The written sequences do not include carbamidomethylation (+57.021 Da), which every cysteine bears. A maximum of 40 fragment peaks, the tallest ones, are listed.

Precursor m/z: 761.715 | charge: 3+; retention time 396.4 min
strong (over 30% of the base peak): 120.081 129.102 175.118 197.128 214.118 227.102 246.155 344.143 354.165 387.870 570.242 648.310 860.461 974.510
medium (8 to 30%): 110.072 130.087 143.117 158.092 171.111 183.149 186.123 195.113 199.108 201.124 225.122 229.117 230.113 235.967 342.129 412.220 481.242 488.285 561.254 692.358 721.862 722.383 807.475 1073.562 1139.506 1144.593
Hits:
- LDDPEPSVQSAAVNVICELAR (99%)
Chemical formula: C96H159N27O35S
Monoisotopic mass: 2282.1213 Da
Source protein: AP-3 complex subunit delta (TRIADDRAFT_29995, B3S667)
Residues: 181-201
Neutral mass: 2282.123 Da
Identified fragments: 175.118 -> y1, 246.155 -> y2, 488.285 -> y4, 648.310 -> y5, 860.461 -> y7, 974.510 -> y8, 1073.562 -> y9, 1144.593 -> y10, 229.117 -> b2, 344.143 -> b3, 570.242 -> b5, 1139.506 -> b11, 158.092 -> y1-NH3, 201.124 -> a2, 143.117 -> int AV-CO, 171.111 -> int AV, 186.123 -> int VN-CO, 199.108 -> int PE-CO, 214.118 -> int VN, 227.102 -> int PE, 230.113 -> int SAA, 342.129 -> int DPE, 412.220 -> int PSVQ

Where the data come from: The sample was prepared from Trichoplax sp. H2. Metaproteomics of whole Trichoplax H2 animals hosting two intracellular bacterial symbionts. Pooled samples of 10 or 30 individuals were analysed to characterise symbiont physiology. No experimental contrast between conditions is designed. Sample details: material: whole animals. The enzyme used for digestion was trypsin. Instrument used: Q Exactive. Fragmentation used: HCD.